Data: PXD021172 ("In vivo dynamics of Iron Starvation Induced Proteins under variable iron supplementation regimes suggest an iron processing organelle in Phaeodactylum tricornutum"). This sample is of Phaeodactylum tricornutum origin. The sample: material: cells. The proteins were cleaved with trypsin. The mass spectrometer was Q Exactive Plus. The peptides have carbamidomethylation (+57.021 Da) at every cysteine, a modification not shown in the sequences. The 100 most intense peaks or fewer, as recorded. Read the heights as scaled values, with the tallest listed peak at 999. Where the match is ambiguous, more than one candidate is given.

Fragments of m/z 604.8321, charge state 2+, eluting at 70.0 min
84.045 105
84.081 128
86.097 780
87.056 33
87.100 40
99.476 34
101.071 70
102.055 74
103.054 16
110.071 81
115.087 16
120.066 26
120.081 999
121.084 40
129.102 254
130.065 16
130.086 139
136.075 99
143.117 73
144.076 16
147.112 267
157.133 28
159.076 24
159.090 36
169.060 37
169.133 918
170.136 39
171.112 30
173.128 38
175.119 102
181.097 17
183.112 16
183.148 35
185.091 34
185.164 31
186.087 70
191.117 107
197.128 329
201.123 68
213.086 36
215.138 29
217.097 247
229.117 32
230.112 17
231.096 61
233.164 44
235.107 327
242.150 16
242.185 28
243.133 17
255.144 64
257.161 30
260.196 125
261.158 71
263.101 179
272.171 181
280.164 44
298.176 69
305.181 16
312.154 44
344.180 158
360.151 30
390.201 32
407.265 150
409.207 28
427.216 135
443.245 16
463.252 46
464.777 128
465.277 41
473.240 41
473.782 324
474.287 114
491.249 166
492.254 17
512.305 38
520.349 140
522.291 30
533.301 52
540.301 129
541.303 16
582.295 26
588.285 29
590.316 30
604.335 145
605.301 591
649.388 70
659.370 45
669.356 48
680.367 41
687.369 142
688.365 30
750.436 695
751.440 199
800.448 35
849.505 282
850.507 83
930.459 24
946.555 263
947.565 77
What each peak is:
147.112  y1 +K
260.196  y2 +I
407.265  y3 +F
520.349  y4 +L
649.388  y5 +E
750.436  y6 +T
849.505  y7 +V
946.555  y8 +P
473.782  y8(2+)
263.101  b2 +FD
360.151  b3 +P
129.102  y1-H2O
130.086  y1-NH3
242.185  y2-H2O
464.777  y8-H2O(2+)
522.291  y9-H2O(2+)
235.107  a2
169.133  internal PV-CO
173.128  internal VT-CO
183.112  internal VT-H2O
185.091  internal DP-CO
197.128  internal PV
201.123  internal VT
213.086  internal DP
215.138  internal EL-CO
231.096  internal TE
233.164  internal LF-CO
243.133  internal EL
261.158  internal LF
280.164  internal PVT-H2O
298.176  internal PVT
312.154  internal DPV
344.180  internal TEL
390.201  internal ELF
427.216  internal PVTE
443.245  internal VTEL
491.249  internal TELF
540.301  internal PVTEL
687.369  internal PVTELF
84.045  E-H2O immonium
84.081  K-NH3 immonium
86.097  L/I immonium
102.055  E immonium
120.081  F immonium
87.100  L/I immonium iso1
121.084  F immonium iso1
170.136  internal PV-CO iso1
465.277  y8-H2O(2+) iso1
474.287  y8(2+) iso1
492.254  internal TELF iso1
541.303  internal PVTEL iso1
751.440  y6 iso1
850.507  y7 iso1
947.565  y8 iso1
Proposed sequence: FDPVTELFIK
Probability: 99%
Calculated monoisotopic mass: 1207.6489 Da | Error: +0.6 ppm | Bonds covered: 8 of 9 | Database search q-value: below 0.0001 | Species: Phaeodactylum tricornutum | Residues whose order the peaks leave open: F1-D2